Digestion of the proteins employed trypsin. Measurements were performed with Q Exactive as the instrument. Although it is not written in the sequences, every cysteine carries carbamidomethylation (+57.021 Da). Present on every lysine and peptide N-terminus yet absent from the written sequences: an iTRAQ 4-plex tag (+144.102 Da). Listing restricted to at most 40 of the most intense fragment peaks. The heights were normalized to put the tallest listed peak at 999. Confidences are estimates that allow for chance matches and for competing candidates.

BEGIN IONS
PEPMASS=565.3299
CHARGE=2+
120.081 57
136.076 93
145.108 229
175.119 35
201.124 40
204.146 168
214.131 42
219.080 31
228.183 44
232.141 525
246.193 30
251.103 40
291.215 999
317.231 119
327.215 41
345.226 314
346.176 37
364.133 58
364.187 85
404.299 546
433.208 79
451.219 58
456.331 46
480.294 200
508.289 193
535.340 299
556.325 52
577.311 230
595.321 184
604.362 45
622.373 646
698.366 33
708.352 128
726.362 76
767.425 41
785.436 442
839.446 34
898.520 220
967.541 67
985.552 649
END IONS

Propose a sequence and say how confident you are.
SLYSMIK [near certain, 99%]

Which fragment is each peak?
291.215,y1
622.373,y4
404.299,y2
232.141,b1
785.436,y5
345.226,b2
535.340,y3
577.311,b4-H2O
145.108,tag ion
898.520,y6
480.294,a3
508.289,b3
595.321,b4
204.146,a1
708.352,b5-H2O
317.231,a2
136.076,imm. Y
364.187,int. LYS
726.362,b5
556.325,precursor-H2O^2
604.362,y4-H2O
327.215,b2-H2O
767.425,y5-H2O
251.103,int. YS
346.176,int. LYS-H2O
839.446,b6
698.366,a5
219.080,int. SM

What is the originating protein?
Annexin A6 (Anxa6, P14824), residues 300 to 306; number of other genes with the same peptide: 2.

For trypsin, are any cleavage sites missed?
No, none.